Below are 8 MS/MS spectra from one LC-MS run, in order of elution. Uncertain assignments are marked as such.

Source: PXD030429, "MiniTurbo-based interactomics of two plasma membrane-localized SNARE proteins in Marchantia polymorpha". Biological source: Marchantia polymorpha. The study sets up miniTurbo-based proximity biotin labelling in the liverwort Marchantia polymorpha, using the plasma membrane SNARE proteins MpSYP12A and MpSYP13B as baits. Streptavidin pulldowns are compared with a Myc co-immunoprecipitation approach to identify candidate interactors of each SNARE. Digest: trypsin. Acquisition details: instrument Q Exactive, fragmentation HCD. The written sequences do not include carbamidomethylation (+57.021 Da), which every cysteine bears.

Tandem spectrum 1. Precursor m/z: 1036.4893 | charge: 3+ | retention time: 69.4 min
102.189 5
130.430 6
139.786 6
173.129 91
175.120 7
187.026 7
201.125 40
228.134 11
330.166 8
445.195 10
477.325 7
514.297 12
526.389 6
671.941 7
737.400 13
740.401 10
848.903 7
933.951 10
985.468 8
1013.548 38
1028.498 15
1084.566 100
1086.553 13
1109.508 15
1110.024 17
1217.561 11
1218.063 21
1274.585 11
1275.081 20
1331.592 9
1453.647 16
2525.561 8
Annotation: 175.12 is y1 +R, 514.30 is y4 +PLE, 740.40 is y6 +PE, 1028.50 is y18²⁺, 1110.02 is y19²⁺ +Y, 1218.06 is y21²⁺ +SE, 1275.08 is y22²⁺ +N, 1453.65 is y25²⁺ +EDL, 201.13 is b2 +TV, 330.17 is b3 +E, 445.20 is b4 +D, 173.13 is a2, 228.13 is int LN
Ranked matches:
* TVEDLNSEYSTGIREQ[Deamidated]SPTEEPEPLER with an M+1 precursor	0.90
Calculated mass: 3105.4262 Da
Stretches of unproven order: T1-V2, S7-E8, S10-E21, P22-E23, P24-E26

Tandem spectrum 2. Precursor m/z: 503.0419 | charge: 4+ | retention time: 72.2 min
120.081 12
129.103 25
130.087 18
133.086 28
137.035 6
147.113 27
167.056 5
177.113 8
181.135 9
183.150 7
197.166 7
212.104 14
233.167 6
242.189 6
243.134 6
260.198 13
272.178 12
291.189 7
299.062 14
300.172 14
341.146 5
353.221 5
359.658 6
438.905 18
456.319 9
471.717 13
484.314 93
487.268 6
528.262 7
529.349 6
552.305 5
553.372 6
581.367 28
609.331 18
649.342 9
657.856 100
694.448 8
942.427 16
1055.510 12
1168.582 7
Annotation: 147.11 is y1 +K, 260.20 is y2 +L, 552.31 is y9²⁺, 609.33 is y10²⁺ +N, 657.86 is y11²⁺ +P, 438.91 is y11³⁺, 242.19 is b2 +KI, 484.31 is b4 +EI, 581.37 is b5 +P, 291.19 is b5²⁺, 694.45 is b6 +L, 129.10 is y1-H2O, 130.09 is y1-NH3, 649.34 is y11-NH3²⁺, 353.22 is b3-H2O, 177.11 is b3-H2O²⁺, 456.32 is a4, 553.37 is a5, 212.10 is int PN, 243.13 is int IE, 341.15 is int PNE
Ranked matches:
* KIEIPLPNEQSRTEILK with an M+1 precursor	0.99
Calculated mass: 2007.1364 Da
Stretches of unproven order: K1-I2, E3-I4, E9-I15

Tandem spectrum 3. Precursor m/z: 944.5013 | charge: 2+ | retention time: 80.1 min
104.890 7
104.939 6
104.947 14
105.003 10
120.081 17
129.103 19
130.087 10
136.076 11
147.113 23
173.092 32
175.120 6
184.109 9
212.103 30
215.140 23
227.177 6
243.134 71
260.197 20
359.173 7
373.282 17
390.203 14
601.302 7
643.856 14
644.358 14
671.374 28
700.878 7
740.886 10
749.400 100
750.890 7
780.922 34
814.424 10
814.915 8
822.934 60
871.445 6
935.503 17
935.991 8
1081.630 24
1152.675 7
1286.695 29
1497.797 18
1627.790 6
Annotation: 147.11 is y1 +K, 260.20 is y2 +L, 373.28 is y3 +I, 1286.70 is y11, 643.86 is y11²⁺, 700.88 is y12²⁺ +N, 1497.80 is y13 +P, 749.40 is y13²⁺, 822.93 is y14²⁺ +F, 243.13 is b2 +IE, 390.20 is b3 +F, 601.30 is b5 +PN, 1627.79 is b14, 129.10 is y1-H2O, 130.09 is y1-NH3, 740.89 is y13-NH3²⁺, 814.42 is y14-NH3²⁺, 215.14 is a2, 184.11 is int PN-CO, 212.10 is int PN, 227.18 is int IL, 359.17 is int FPN, 120.08 is imm. F, 644.36 is y11²⁺+i
Ranked matches:
* IEFPNPSEESRLDILK with an M+1 precursor	0.90
Calculated mass: 1885.9785 Da
Stretches of unproven order: I1-E2, P6-D13

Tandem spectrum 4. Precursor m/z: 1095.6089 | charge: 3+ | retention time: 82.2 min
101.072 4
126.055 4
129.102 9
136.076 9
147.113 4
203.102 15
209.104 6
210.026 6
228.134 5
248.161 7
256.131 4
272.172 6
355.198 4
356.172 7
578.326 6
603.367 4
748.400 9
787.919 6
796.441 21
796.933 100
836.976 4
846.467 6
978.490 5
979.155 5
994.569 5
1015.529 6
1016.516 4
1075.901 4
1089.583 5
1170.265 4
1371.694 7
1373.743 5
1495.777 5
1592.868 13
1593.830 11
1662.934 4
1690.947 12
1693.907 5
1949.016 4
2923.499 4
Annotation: 147.11 is y1 +K, 248.16 is y2 +T, 603.37 is y5 +ELI, 1015.53 is y9, 1495.78 is y14, 748.40 is y14²⁺, 1592.87 is y15 +P, 796.93 is y15²⁺, 846.47 is y16²⁺ +V, 994.57 is b9, 796.44 is b15²⁺, 1690.95 is b16 +V, 129.10 is y1-H2O, 787.92 is b15-NH3²⁺, 836.98 is b16-H2O²⁺, 256.13 is int PSA, 355.20 is int KPE, 578.33 is int PPPSAK, 101.07 is imm. Q
Ranked matches:
* SELRPAVLQLGLEQGVPPPSAKPEADELITK with an M+2 precursor	0.90
Calculated mass: 3281.7871 Da
Stretches of unproven order: S1-Q9, L10-G15, P18-K22, P23-D26, E27-I29

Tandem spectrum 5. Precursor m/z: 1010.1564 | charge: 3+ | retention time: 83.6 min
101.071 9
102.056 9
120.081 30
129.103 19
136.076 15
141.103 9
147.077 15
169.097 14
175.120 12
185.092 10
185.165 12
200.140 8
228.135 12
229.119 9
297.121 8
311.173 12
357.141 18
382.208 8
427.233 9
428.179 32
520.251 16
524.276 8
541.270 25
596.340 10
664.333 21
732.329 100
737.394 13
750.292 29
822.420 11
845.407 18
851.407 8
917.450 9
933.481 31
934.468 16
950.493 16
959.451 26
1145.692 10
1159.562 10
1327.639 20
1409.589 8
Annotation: 175.12 is y1 +R, 520.25 is y5, 732.33 is y7 +PD, 845.41 is y8 +L, 959.45 is y9 +N, 1159.56 is y11 +SL, 1327.64 is y13 +PA, 664.33 is y13²⁺, 427.23 is b4, 541.27 is b5 +N, 737.39 is b7 +PV, 950.49 is b9 +NV, 297.12 is b3-NH3, 933.48 is b9-NH3, 101.07 is a1, 141.10 is int PA-CO, 169.10 is int PA, 185.09 is int PS, 200.14 is int NI-CO, 228.14 is int NI, 311.17 is int NPV, 596.34 is int PASLNL, 102.06 is imm. E, 120.08 is imm. F
Ranked matches:
* QANINPVNVPSESSFDPASLNLPDSNGSR with an M+2 precursor	0.90
Calculated mass: 3025.4377 Da
Stretches of unproven order: Q1-I4, P6-V7, N8-V9, P10-D16, P17-A18, S19-L20, P23-D24, S25-S28

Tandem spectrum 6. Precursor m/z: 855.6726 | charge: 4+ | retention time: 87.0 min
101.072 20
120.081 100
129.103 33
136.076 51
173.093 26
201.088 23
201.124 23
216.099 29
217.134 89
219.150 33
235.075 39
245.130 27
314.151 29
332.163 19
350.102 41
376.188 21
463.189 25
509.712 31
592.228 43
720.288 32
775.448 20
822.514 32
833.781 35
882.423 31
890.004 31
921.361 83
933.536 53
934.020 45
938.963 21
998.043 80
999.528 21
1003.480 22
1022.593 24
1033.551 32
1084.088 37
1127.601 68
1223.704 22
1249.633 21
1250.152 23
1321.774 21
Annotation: 822.51 is y7, 1022.59 is y9 +EA, 1321.77 is y12 +VSL, 775.45 is y14²⁺ +EV, 890.00 is y17²⁺ +ASA, 933.54 is y18²⁺ +S, 998.04 is y19²⁺ +E, 1033.55 is y20²⁺ +A, 1084.09 is y21²⁺ +T, 1127.60 is y22²⁺ +S, 235.08 is b2 +M[Oxidation]S, 350.10 is b3 +D, 463.19 is b4 +L, 592.23 is b5 +E, 720.29 is b6 +Q, 921.36 is b8 +SN, 129.10 is y1-H2O, 173.09 is int TA, 201.09 is int AE, 201.12 is int SL, 216.10 is int QS, 217.13 is int PF-CO, 245.13 is int PF, 314.15 is int PFS-H2O, 332.16 is int PFS, 101.07 is imm. Q, 120.08 is imm. F
Ranked matches:
* M[Oxidation]SDLEQSNPFSTAESASAEVVSLEAPIKHVTK with an M+1 precursor	0.99
Calculated mass: 3417.6610 Da
Stretches of unproven order: M1-S2, S7-N8, P9-F10, A16-A18, E19-V20, V21-L23, E24-A25, P26-K32

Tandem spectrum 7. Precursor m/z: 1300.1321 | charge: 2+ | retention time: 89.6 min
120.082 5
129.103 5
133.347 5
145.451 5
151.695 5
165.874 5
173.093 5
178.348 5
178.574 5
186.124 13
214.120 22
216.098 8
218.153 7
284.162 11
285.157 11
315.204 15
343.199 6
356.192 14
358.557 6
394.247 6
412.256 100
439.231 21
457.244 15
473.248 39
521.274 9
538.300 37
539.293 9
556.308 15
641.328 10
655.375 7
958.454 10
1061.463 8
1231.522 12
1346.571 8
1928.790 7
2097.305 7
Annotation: 218.15 is y2 +AK, 315.20 is y3 +P, 412.26 is y4 +P, 641.33 is y6 +ND, 958.45 is y8 +WM, 1346.57 is y12, 214.12 is b2 +NV, 285.16 is b3 +A, 356.19 is b4 +A, 457.24 is b5 +T, 556.31 is b6 +V, 655.38 is b7 +V, 129.10 is y1-H2O, 394.25 is y4-H2O, 439.23 is b5-H2O, 538.30 is b6-H2O, 186.12 is a2, 173.09 is int AT, 343.20 is int VAAT
Ranked matches:
* NVAATVVQQDLLDGTDWMNDPPAK with an M+1 precursor	0.99
Calculated mass: 2597.2432 Da
Stretches of unproven order: N1-V2, Q8-L12, D13-D16, W17-M18, N19-D20, A23-K24

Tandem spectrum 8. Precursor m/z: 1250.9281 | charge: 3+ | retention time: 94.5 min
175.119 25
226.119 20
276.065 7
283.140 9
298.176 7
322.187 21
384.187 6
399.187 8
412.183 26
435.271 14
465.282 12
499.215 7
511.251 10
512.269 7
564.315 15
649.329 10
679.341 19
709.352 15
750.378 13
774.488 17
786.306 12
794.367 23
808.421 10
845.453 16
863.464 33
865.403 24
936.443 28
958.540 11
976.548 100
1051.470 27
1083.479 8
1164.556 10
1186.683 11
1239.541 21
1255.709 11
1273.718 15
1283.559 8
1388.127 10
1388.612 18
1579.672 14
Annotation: 175.12 is y1 +R, 322.19 is y2 +F, 435.27 is y3 +L, 564.32 is y4 +E, 679.34 is y5 +D, 794.37 is y6 +D, 865.40 is y7 +A, 936.44 is y8 +A, 1051.47 is y9 +D, 1164.56 is y10 +L, 1579.67 is y14, 1239.54 is y22²⁺, 1388.13 is y25²⁺ +PLS, 399.19 is b4, 512.27 is b5 +I, 649.33 is b6 +H, 750.38 is b7 +T, 863.46 is b8 +L, 976.55 is b9 +L, 1186.68 is b11 +PL, 1273.72 is b12 +S, 845.45 is b8-H2O, 958.54 is b9-H2O, 1255.71 is b12-H2O, 226.12 is int PQ, 276.07 is int CD, 283.14 is int PQG, 298.18 is int PLS, 412.18 is int PQGE, 465.28 is int IHTL, 511.25 is int PQGEV
Ranked matches:
* SDPVIHTLLPLSPQGEVCDIN[Ammonia-loss]GTCLDAADDELFR	0.70